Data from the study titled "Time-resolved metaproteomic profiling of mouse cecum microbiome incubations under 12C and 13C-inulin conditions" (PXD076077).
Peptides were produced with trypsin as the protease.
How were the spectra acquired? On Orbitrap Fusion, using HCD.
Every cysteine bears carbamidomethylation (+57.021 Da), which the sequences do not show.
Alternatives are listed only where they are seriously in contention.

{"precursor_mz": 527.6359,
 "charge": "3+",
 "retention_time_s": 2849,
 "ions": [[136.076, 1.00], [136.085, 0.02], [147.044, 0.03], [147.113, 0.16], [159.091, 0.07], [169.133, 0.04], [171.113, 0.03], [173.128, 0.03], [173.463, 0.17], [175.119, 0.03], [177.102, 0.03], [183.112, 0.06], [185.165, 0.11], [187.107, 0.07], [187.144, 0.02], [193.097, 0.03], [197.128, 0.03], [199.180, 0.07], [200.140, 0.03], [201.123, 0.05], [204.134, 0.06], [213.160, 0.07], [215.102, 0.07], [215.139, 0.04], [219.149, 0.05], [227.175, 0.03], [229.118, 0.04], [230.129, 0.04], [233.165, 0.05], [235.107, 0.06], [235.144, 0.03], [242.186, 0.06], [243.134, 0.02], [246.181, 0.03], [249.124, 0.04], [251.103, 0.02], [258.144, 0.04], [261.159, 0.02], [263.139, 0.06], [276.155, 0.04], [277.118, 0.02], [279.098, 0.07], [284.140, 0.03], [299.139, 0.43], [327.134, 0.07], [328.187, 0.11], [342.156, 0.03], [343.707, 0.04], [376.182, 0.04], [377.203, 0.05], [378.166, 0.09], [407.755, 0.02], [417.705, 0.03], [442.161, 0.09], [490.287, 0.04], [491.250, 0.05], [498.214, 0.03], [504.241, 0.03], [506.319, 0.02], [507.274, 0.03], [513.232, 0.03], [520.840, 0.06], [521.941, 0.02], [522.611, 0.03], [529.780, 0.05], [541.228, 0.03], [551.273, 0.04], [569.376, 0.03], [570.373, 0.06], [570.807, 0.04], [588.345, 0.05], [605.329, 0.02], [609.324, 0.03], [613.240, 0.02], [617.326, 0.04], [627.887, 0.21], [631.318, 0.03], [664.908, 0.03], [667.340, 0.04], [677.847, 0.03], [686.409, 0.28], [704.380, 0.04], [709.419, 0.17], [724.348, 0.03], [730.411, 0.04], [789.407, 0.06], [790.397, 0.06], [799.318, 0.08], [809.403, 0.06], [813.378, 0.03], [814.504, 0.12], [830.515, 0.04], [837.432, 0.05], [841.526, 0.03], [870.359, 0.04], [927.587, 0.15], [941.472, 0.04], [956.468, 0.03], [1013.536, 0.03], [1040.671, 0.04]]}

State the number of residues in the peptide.
13 residues long.

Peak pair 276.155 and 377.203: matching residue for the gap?
The difference is 101.048, which corresponds to threonine (T), residue mass 101.048.

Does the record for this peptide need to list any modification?
Negative.

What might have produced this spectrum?
YYDVILKPVITEK
Confidence: very high, 99%

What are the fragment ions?
m/z 147.113: y1
m/z 276.155: y2
m/z 377.203: y3
m/z 490.287: y4
m/z 686.409: y6
m/z 343.707: y6++
m/z 814.504: y7
m/z 407.755: y7++
m/z 927.587: y8
m/z 1040.671: y9
m/z 520.840: y9++
m/z 570.373: y10++
m/z 627.887: y11++
m/z 709.419: y12++
m/z 327.134: b2
m/z 442.161: b3
m/z 541.228: b4
m/z 258.144: y2-H2O
m/z 299.139: a2
m/z 513.232: a4
m/z 169.133: internal-PV-CO
m/z 185.165: internal-VI-CO
m/z 187.107: internal-DV-CO
m/z 187.144: internal-IT-CO
m/z 197.128: internal-PV
m/z 199.180: internal-IL-CO
m/z 213.160: internal-VI
m/z 215.102: internal-DV
m/z 215.139: internal-IT
m/z 227.175: internal-IL
m/z 242.186: internal-LK
m/z 251.103: internal-YD-CO
m/z 279.098: internal-YD
m/z 328.187: internal-DVI
m/z 378.166: internal-YDV
m/z 491.250: internal-YDVI
m/z 136.076: immonium Y
Probable second peptide in the scan: QVFGHPWLLQGDGK [z=3] - y2 204.134, y4 376.182, y5 504.241, y6 617.326, y7 730.411, y9 1013.536